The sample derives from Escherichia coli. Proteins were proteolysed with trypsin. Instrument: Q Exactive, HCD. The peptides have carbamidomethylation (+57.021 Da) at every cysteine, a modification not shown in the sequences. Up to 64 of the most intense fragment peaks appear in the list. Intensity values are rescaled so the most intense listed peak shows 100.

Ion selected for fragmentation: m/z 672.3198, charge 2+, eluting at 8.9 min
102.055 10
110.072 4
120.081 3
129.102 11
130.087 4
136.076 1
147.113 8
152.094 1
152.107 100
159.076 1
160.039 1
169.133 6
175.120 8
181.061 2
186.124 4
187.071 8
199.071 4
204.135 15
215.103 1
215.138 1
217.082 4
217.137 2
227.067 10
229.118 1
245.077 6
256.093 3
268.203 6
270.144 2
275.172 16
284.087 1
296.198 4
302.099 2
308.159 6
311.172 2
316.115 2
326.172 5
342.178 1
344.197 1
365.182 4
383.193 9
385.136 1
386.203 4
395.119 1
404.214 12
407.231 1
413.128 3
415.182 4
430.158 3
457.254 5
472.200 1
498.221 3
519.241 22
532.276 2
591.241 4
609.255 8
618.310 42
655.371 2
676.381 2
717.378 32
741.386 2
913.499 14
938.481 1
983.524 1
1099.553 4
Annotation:
618.310,y6
717.378,y7
519.241,y5
275.172,y3
204.135,y2
913.499,y8
404.214,y4
129.102,y1-18
227.067,b2-18
102.055,a1
383.193,internal GEK[+68.0262]
187.071,internal GE
147.113,y1
609.255,b5-18
268.203,internal K[+68.0262]V-28
308.159,internal EK[+68.0262]-18
245.077,b2
457.254,y8^2
326.172,internal EK[+68.0262]
296.198,internal K[+68.0262]V
386.203,y4-18
217.082,a2
415.182,internal VDEA
130.087,y1-17
186.124,y2-18
365.182,internal GEK[+68.0262]-18
498.221,internal DGEK[+68.0262]
413.128,b4-18
302.099,b3
316.115,internal DEA
159.076,internal GE-28
215.103,internal VD
284.087,b3-18
Call: EDGEK[+68.0262]VVDEAGK - very strong, 99%
Modifications: crotonylation on K5; Monoisotopic mass: 1342.6252 Da; Mass error: -0.1 ppm; Bonds covered: 10 of 11; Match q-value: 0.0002; Species: Escherichia coli; Neutral mass: 1342.625 Da